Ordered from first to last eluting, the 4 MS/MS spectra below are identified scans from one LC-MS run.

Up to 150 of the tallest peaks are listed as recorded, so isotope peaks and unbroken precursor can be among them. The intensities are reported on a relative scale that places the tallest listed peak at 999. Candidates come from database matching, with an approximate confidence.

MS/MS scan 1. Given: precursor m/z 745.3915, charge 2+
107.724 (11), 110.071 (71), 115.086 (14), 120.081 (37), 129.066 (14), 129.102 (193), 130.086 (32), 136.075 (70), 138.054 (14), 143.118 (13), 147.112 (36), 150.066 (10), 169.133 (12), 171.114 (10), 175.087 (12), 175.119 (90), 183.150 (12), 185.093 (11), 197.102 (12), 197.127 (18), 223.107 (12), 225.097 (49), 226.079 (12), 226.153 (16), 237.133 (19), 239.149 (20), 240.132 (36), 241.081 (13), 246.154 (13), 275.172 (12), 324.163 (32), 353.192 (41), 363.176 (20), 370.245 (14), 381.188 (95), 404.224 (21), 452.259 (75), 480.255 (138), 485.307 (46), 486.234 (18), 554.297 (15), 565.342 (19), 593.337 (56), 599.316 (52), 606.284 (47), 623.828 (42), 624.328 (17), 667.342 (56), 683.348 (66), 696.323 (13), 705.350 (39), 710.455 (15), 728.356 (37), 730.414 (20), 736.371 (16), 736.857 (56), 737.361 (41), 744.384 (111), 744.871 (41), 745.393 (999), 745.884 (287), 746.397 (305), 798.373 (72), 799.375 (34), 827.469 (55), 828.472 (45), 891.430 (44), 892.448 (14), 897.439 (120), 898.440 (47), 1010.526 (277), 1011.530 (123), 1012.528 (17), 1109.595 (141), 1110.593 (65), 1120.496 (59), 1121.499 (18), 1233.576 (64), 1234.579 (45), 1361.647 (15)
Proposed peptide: GVSHVIVDEIHER
Posterior probability: 0.99
Backbone bonds with an ion: 9 of 12
Neutral mass: 1488.768 Da
Fragment ions: 745.393: prec++ | 1010.526: y8+ | 129.102: a2+ | 1109.595: y9+ | 480.255: b5+ | 1011.530: y8+ iso1 | 897.439: y7+ | 381.188: b4+ | 175.119: y1+ | 452.259: a5+ | 798.373: y6+ | 110.071: immonium H | 683.348: y5+ | 1110.593: y9+ iso1 | 667.342: y11++ | 593.337: b6+ | 225.097: int(SH) | 898.440: y7+ iso1 | 623.828: y10++ | 353.192: a4+ | 799.375: y6+ iso1 | 404.224: b8++ | 363.176: b4-H2O+ | 565.342: a6+ | 237.133: int(HV) | 624.328: y10++ iso1 | 1012.528: y8+ iso2 | 554.297: y4+ | 197.102: int(SH-CO)

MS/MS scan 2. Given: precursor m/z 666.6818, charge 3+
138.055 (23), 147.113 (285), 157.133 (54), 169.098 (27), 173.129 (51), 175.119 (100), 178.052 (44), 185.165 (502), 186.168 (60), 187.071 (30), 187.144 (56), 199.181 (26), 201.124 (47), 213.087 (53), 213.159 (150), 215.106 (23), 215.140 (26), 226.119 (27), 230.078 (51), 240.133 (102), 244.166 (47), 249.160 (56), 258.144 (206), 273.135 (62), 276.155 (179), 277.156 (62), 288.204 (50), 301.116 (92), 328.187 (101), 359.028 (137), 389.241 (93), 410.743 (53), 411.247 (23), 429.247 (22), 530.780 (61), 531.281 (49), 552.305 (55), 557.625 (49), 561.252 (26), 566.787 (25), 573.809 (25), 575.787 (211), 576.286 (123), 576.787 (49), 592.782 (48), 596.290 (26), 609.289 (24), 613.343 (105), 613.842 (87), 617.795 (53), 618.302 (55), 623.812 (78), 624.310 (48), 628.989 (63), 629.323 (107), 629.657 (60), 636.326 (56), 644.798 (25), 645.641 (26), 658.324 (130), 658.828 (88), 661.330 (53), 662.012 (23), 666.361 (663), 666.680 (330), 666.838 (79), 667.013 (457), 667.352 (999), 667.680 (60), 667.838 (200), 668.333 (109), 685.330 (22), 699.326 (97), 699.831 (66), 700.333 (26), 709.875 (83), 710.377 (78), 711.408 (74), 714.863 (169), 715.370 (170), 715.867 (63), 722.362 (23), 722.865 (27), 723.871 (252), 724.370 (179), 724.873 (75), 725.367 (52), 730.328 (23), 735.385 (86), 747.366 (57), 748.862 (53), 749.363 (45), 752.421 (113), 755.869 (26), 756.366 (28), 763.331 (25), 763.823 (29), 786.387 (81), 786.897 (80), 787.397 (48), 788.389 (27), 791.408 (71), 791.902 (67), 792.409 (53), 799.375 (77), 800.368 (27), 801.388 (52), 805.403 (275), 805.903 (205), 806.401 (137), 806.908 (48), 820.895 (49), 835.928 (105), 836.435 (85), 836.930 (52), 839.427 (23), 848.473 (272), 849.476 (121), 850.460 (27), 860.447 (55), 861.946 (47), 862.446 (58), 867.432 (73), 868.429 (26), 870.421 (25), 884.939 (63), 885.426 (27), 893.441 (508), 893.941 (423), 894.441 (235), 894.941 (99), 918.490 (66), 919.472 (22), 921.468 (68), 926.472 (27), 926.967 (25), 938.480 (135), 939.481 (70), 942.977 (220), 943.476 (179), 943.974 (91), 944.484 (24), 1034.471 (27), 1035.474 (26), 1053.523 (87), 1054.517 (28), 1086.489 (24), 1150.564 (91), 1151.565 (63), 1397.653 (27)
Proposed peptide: IVDVQRHPDADSLYIEK
Posterior probability: 0.99
Backbone bonds with an ion: 14 of 16
Neutral mass: 1997.024 Da
Fragment ions: 667.352: prec+++ iso2 | 893.441: y15++ | 185.165: a2+ | 667.013: prec+++ iso1 | 893.941: y15++ iso1 | 666.680: prec+++ | 147.113: y1+ | 805.403: b14++ | 848.473: b7+ | 723.871: b13++ | 894.441: y15++ iso2 | 942.977: y16++ | 575.787: y10++ | 258.144: y2-H2O+ | 805.903: b14++ iso1 | 943.476: y16++ iso1 | 276.155: y2+ | 724.370: b13++ iso1 | 715.370: b13-H2O++ iso1 | 714.863: b13-H2O++ | 213.159: b2+ | 806.401: b14++ iso2 | 938.480: y8+ | 658.324: b12-H2O++ | 576.286: y10++ iso1 | 849.476: b7+ iso1 | 752.421: y6+ | 629.323: y16+++ iso1 | 835.928: y14++ | 328.187: b3+ | 894.941: y15++ iso3 | 389.241: y3+ | 943.974: y16++ iso2 | 1150.564: y10+ | 658.828: b12-H2O++ iso1 | 1053.523: y9+ | 735.385: y6-NH3+ | 836.435: y14++ iso1 | 786.387: y13++ | 623.812: b11++ | 724.873: b13++ iso2 | 711.408: b6+ | 939.481: y8+ iso1 | 921.468: y8-NH3+ | 715.867: b13-H2O++ iso2 | 884.939: y15-NH3++ | 628.989: y16+++ | 1151.565: y10+ iso1 | 277.156: int(LY) | 530.780: b9++ | 629.657: y16+++ iso2 | 186.168: a2+ iso1 | 862.446: b15++ iso1 | 249.160: int(LY-CO) | 552.305: y4+ | 213.087: int(PD) | 836.930: y14++ iso2 | 173.129: int(SL-CO) | 576.787: y10++ iso2 | 531.281: b9++ iso1 | 557.625: y14+++ | 624.310: b11++ iso1 | 806.908: b14++ iso3 | 201.124: int(SL) | 861.946: b15++ | 187.071: int(DA) | 1054.517: y9+ iso1 | 722.865: y12++ iso1 | 926.472: b16++ | 566.787: y10-H2O++ | 926.967: b16++ iso1 | 722.362: y12++

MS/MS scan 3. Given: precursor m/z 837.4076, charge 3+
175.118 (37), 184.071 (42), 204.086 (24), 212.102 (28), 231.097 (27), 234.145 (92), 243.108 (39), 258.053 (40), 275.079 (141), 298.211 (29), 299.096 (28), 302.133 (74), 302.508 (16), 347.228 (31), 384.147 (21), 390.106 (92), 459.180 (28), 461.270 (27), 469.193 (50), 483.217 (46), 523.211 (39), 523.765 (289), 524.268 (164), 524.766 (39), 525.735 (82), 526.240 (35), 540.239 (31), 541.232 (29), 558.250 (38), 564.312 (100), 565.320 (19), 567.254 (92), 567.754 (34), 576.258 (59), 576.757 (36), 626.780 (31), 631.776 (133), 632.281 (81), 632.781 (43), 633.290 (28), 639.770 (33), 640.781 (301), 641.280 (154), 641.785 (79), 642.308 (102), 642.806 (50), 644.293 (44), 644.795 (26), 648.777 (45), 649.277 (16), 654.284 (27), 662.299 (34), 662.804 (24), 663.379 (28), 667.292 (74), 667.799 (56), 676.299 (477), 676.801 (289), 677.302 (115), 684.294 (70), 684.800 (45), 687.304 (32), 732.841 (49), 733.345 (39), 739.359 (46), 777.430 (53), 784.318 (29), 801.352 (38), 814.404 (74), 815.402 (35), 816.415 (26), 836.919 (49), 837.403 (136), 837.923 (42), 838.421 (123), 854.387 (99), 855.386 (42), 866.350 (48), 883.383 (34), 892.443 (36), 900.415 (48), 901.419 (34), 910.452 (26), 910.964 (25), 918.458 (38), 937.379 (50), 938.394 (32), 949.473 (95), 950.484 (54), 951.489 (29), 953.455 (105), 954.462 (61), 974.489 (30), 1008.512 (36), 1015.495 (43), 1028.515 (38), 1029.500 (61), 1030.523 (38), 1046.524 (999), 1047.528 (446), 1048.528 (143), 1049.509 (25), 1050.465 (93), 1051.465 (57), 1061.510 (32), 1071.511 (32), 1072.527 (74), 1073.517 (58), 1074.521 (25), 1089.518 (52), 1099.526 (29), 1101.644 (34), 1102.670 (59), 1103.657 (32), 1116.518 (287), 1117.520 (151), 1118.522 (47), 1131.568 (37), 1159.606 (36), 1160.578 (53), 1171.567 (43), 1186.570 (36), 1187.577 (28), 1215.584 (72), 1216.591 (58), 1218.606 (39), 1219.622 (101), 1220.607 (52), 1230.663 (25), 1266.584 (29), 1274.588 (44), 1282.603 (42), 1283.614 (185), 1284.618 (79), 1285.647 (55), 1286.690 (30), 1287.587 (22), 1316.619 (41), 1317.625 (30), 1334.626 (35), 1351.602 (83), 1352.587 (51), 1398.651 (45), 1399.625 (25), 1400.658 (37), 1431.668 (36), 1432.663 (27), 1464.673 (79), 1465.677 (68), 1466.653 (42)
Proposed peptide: SVEM[Oxidation]HHEALTEALPGDNVGFNVK
Posterior probability: 0.99
Backbone bonds with an ion: 12 of 22
Neutral mass: 2509.201 Da
Fragment ions: 1046.524: y10+ | 676.299: b12++ | 1047.528: y10+ iso1 | 640.781: b11++ | 676.801: b12++ iso1 | 523.765: y10++ | 524.268: y10++ iso1 | 641.280: b11++ iso1 | 1048.528: y10+ iso2 | 837.403: prec+++ | 631.776: b11-H2O++ | 677.302: b12++ iso2 | 564.312: y5+ | 949.473: y9+ | 1050.465: b9+ | 567.254: b10-H2O++ | 1351.602: b12+ | 525.735: b9++ | 632.281: b11-H2O++ iso1 | 641.785: b11++ iso2 | 1464.673: b13+ | 667.292: b12-H2O++ | 302.133: int(TEA) | 1465.677: b13+ iso1 | 1029.500: y10-NH3+ | 576.258: b10++ | 1051.465: b9+ iso1 | 667.799: b12-H2O++ iso1 | 950.484: y9+ iso1 | 777.430: y7+ | 1089.518: y20-NH3++ | 469.193: b8++ | 937.379: b8+ | 732.841: b13++ | 866.350: b7+ | 483.217: int(PGDNV) | 632.781: b11-H2O++ iso2 | 524.766: y10++ iso2 | 733.345: b13++ iso1 | 1028.515: y10-H2O+ | 892.443: y8+ | 1159.606: y11+ | 576.757: b10++ iso1 | 526.240: b9++ iso1 | 567.754: b10-H2O++ iso1 | 540.239: int(PGDNVG) | 951.489: y9+ iso2 | 663.379: y6+ | 231.097: int(TE) | 1287.587: b12-CH4SO+ | 565.320: y5+ iso1

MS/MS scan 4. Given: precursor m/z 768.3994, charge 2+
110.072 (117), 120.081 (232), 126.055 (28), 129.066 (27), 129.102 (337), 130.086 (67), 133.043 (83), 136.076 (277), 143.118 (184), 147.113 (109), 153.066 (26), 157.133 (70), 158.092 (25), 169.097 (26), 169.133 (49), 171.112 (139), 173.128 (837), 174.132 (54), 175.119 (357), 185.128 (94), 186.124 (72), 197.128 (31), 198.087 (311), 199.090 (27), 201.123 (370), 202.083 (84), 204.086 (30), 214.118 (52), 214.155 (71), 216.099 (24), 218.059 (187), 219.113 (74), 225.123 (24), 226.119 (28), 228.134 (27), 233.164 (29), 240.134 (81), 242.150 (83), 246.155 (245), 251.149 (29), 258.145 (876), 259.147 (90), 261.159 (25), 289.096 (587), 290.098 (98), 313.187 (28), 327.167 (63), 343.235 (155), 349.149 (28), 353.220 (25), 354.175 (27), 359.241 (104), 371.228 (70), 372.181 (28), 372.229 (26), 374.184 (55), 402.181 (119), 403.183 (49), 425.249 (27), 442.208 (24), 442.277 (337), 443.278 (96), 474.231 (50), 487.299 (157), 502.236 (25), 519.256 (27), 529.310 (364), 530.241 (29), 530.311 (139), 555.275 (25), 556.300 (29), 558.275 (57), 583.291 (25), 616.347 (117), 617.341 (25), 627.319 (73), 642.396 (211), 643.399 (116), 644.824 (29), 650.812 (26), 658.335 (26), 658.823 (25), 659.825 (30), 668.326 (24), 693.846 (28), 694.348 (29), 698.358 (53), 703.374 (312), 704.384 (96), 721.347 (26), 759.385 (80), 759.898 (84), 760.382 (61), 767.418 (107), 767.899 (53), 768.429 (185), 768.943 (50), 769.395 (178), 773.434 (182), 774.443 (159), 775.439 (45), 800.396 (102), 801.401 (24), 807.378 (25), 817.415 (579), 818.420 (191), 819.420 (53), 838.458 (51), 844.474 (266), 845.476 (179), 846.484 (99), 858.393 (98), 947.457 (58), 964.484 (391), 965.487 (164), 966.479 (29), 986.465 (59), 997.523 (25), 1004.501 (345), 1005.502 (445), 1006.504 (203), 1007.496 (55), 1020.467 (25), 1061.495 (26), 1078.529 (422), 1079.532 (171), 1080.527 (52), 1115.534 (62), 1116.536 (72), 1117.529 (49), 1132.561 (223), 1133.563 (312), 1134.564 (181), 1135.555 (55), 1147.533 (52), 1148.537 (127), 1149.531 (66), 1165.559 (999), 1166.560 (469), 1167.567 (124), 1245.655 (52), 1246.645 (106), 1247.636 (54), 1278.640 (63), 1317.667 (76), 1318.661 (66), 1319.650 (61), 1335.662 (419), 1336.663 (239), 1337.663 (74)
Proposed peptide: SIGLSNFNSEQIAR
Posterior probability: 0.90
Backbone bonds with an ion: 12 of 13
Neutral mass: 1534.784 Da
Fragment ions: 1165.559: y10+ | 258.145: b3+ | 173.128: a2+ | 817.415: y7+ | 1166.560: y10+ iso1 | 1078.529: y9+ | 1335.662: y12+ | 964.484: y8+ | 201.123: b2+ | 175.119: y1+ | 703.374: y6+ | 246.155: y2+ | 1336.663: y12+ iso1 | 120.081: immonium F | 818.420: y7+ iso1 | 143.118: int(IG-CO) | 1079.532: y9+ iso1 | 965.487: y8+ iso1 | 487.299: y4+ | 343.235: a4+ | 171.112: int(IG) | 1148.537: y10-NH3+ | 1167.567: y10+ iso2 | 616.347: y5+ | 359.241: y3+ | 800.396: y7-NH3+ | 185.128: int(IA) | 259.147: b3+ iso1 | 202.083: int(SN) | 242.150: int(QI) | 240.134: b3-H2O+ | 759.385: prec-H2O++ | 1337.663: y12+ iso2 | 214.155: int(QI-CO) | 157.133: int(IA-CO) | 371.228: b4+ | 1149.531: y10-NH3+ iso1 | 1278.640: y11+ | 947.457: y8-NH3+ | 174.132: a2+ iso1 | 819.420: y7+ iso2 | 1080.527: y9+ iso2 | 474.231: y8-NH3++ | 659.825: y12-NH3++ | 313.187: int(QIA) | 349.149: int(SNF) | 372.229: b4+ iso1 | 1061.495: y9-NH3+ | 555.275: b6-NH3+ | 353.220: b4-H2O+ | 158.092: y1-NH3+ | 801.401: y7-NH3+ iso1
Probable co-eluting peptide: GC[Carbamidomethyl]ALQC[Carbamidomethyl]AMLSPAVR, 2+, precursor 767.37. Ions: 218.059: b2+ | 289.096: b3+ | 402.181: b4+ | 442.277: y4+ | 529.310: y5+ | 530.241: b5+ | 642.396: y6+ | 773.434: y7+ | 844.474: y8+ | 1004.501: y9+ | 1132.561: y10+

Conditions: The sample originates from Nasonia vitripennis. Digestion: trypsin. The data come from Q Exactive HF.